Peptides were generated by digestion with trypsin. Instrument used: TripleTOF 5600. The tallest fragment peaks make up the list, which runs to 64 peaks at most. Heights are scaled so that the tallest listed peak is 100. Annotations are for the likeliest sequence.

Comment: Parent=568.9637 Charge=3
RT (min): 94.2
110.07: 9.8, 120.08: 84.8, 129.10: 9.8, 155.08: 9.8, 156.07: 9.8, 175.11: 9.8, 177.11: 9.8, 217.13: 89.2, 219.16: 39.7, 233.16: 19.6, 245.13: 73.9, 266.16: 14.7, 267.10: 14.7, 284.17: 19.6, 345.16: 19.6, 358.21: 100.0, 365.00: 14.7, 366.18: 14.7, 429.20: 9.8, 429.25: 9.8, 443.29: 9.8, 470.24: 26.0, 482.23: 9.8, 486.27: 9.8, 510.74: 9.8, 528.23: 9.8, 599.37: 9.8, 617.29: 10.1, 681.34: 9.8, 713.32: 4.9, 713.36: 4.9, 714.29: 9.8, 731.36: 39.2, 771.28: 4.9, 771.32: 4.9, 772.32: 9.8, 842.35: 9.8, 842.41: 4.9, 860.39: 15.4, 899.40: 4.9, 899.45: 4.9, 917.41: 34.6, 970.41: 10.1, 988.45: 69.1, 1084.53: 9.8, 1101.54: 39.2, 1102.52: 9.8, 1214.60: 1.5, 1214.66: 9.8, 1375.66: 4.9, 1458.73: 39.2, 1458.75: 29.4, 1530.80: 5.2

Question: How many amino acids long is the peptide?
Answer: It has 16 residues.

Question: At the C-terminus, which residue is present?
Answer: It is lysine (K).

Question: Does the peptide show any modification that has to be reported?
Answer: Negative.

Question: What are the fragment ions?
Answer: 358.21 [int PFI], 120.08 [immonium F], 988.45 [y10], 731.36 [y7], 1101.54 [y11], 1458.73 [y14], 917.41 [y9], 470.24 [y4], 284.17 [y2], 860.39 [y8], 266.16 [y2-H2O], 366.18 [y7++], 617.29 [y5], 110.07 [immonium H], 129.10 [y1-H2O], 681.34 [y13++], 899.40 [y9-H2O], 1214.60 [y12]

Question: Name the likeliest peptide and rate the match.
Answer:
#1 FVPFIIAGEGGFGEHK (confidence 0.99)

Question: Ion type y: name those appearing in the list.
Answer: y2, y4, y5, y7, y8, y9, y10, y11, y12, y13 and y14.

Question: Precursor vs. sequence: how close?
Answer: The theoretical value, m/z 568.9630, yields a relative error of +1.2 ppm.